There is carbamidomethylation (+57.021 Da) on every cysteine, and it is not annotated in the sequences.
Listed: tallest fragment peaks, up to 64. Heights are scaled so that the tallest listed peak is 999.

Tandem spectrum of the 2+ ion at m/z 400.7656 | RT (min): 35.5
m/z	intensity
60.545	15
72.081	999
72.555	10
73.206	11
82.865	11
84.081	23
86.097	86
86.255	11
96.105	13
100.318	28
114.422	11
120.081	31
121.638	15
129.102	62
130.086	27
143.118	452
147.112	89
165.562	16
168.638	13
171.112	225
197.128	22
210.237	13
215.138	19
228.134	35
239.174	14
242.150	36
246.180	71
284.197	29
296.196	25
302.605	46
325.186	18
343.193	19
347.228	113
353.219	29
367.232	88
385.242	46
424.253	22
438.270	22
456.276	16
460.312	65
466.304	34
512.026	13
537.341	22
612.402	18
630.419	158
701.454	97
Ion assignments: 147.11 -> y1 +K | 246.18 -> y2 +V | 347.23 -> y3 +T | 460.31 -> y4 +L | 630.42 -> y6 +GL | 701.45 -> y7 +A | 171.11 -> b2 +VA | 228.13 -> b3 +G | 129.10 -> y1-H2O | 130.09 -> y1-NH3 | 612.40 -> y6-H2O | 537.34 -> b6-H2O | 143.12 -> a2 | 197.13 -> int. LT-H2O | 215.14 -> int. LT | 242.15 -> int. AGL | 284.20 -> int. GLL | 385.24 -> int. GLLT | 72.08 -> imm(V) | 84.08 -> imm(K-NH3) | 86.10 -> imm(L/I)
Top candidate: VAGLLTVK
Conf.: confident
Modified residues: none | Monoisotopic mass: 799.5167 Da | Cleavages seen: 7 of 7 | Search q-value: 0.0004 | Protein: Aconitate hydratase, mitochondrial (ASPBRDRAFT_40905, A0A1L9UNG2) | Position in protein: 232-239 | Neutral mass: 799.517 Da

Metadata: Organism(s): Aspergillus brasiliensis CBS 101740. Sample conditions: strain: CBS 101740; material: conidia; treatment: untreated control; dose: 0 J/cm2. Digestion: trypsin. The peptides were measured on Q Exactive HF.